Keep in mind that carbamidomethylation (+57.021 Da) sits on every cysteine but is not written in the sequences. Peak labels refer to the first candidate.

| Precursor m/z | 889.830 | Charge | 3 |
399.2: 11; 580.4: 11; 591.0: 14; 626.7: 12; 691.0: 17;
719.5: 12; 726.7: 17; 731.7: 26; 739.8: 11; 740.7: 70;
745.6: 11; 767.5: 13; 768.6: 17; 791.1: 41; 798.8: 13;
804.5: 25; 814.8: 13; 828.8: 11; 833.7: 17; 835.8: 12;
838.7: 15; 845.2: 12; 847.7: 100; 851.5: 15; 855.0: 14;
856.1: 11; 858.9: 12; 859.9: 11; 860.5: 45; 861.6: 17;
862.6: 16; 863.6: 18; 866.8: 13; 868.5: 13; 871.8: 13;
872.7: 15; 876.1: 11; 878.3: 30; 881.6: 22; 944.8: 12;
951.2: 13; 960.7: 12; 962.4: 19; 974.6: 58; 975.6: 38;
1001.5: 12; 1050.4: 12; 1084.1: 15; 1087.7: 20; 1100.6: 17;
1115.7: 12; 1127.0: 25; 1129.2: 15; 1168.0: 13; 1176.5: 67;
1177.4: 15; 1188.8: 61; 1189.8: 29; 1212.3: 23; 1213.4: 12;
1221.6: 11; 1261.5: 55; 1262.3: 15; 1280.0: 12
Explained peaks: 591.0 b11(2+), 691.0 b13(2+), 731.7 b14-H2O(2+), 740.7 b14(2+), 768.6 b7, 791.1 b15(2+), 838.7 b16-H2O(2+), 847.7 b16(2+), 860.5 y8, 861.6 y8 13C, 863.6 b8-H2O, 881.6 b8, 960.7 b9-H2O, 962.4 b18(2+), 974.6 y9, 975.6 y9 13C, 1087.7 y10, 1127.0 b21(2+), 1176.5 b22(2+), 1188.8 y11, 1189.8 y11 13C, 1261.5 b24(2+)
Peptide call: VGKKLLEIPSDVTVTLNDNNTVAVK
Probability correct: 99%
Modified residues: none
Calculated mass: 2666.4854 Da
Explained intensity: 57%
Backbone bonds with an ion: 12 of 24
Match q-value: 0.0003
Protein: Large ribosomal subunit protein uL6 (rplF, P46898)
Position in protein: 4-28
Measured neutral mass: 2666.468 Da

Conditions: Sample source (organism): Bacillus subtilis subsp. subtilis str. 168. Sample conditions: strain: 168 trp+; material: cells (intracellular proteins); extract: Arg-C digest; method: LTQ Orbitrap Elite, CID. For these spectra the fragmentation method was CID. Low-resolution MS/MS; allow 0.5 m/z on fragment masses.